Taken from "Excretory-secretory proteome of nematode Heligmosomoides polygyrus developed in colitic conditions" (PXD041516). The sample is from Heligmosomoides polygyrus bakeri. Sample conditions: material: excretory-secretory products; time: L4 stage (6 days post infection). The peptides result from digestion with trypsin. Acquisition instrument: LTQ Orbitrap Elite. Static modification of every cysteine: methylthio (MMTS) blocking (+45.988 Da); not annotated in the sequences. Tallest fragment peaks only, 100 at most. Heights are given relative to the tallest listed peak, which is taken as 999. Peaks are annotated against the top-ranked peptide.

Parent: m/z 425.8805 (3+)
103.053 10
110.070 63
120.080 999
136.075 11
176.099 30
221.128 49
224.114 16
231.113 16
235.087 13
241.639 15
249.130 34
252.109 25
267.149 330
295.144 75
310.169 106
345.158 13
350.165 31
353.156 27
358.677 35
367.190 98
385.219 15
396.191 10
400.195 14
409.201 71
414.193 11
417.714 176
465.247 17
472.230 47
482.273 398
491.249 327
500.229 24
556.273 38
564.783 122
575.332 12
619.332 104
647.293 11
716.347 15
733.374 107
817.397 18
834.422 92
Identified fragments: 110.070 (imm H) | 120.080 (imm F) | 224.114 (NH-28 internal) | 241.639 (y4^2) | 252.109 (NH internal) | 267.149 (a2) | 295.144 (b2) | 310.169 (y5^2) | 353.156 (TNH internal) | 358.677 (y6-17^2) | 367.190 (y6^2) | 385.219 (y3) | 396.191 (FFT internal) | 409.201 (y7-17^2) | 417.714 (y7^2) | 465.247 (y4-17) | 482.273 (y4) | 491.249 (y8^2) | 500.229 (FTNH internal) | 556.273 (y9-17^2) | 564.783 (y9^2) | 619.332 (y5) | 716.347 (y6-17) | 733.374 (y6) | 817.397 (y7-17) | 834.422 (y7)
Suggested sequence: FFFTNHPD[Dehydrated]LR
Match confidence: 0.85
Could also be: none
Mods: dehydration on D8
Molecular formula: C62H82N16O14
Monoisotopic mass: 1274.6196 Da
Precursor mass error: +0.0 ppm
Matched intensity: 92%
Organism: Heligmosomoides polygyrus
Observed mass: 1274.620 Da
Order taken from the database: D8-R10